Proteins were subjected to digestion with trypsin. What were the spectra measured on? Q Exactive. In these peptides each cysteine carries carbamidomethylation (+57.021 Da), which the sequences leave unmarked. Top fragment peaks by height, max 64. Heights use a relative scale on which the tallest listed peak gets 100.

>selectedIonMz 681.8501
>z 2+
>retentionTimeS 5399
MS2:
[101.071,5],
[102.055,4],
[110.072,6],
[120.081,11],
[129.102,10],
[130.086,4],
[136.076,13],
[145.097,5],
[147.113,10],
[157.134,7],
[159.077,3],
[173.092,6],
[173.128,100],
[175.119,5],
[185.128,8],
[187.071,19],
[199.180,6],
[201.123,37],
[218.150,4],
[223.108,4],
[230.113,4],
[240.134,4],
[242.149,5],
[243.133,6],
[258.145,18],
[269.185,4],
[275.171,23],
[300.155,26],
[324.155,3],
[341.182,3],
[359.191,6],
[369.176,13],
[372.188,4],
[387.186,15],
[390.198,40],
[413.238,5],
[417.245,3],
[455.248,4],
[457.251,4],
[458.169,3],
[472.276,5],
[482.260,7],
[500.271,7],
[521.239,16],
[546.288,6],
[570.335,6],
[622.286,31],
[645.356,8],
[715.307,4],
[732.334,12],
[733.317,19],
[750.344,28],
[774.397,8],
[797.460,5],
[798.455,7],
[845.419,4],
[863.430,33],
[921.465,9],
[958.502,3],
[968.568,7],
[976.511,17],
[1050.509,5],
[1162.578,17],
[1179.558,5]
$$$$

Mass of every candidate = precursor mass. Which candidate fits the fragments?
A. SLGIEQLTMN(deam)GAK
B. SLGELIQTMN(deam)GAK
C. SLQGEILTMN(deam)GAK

B, which is SLGELIQTMN(deam)GAK. Ion matches (b and y): 11 for A, 14 for B and 8 for C.

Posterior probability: 99%
What each peak is: 101.071: immonium Q; 102.055: immonium E; 129.102: y1-H2O; 130.086: y1-NH3; 147.113: y1; 159.077: int(GE-CO); 173.128: a2; 187.071: int(GE); 201.123: b2; 218.150: y2; 230.113: int(QT); 240.134: b3-H2O; 242.149: int(IQ); 243.133: int(EL); 258.145: b3; 275.171: y3; 300.155: int(LGE); 359.191: a4; 369.176: b4-H2O; 372.188: y4-H2O; 387.186: b4; 390.198: y4; 413.238: int(LGEL); 472.276: a5; 482.260: b5-H2O; 500.271: b5; 521.239: y5; 622.286: y6; 732.334: y7-H2O; 733.317: y7-NH3; 750.344: y7; 845.419: y8-H2O; 863.430: y8; 958.502: y9-H2O; 976.511: y9; 1162.578: y11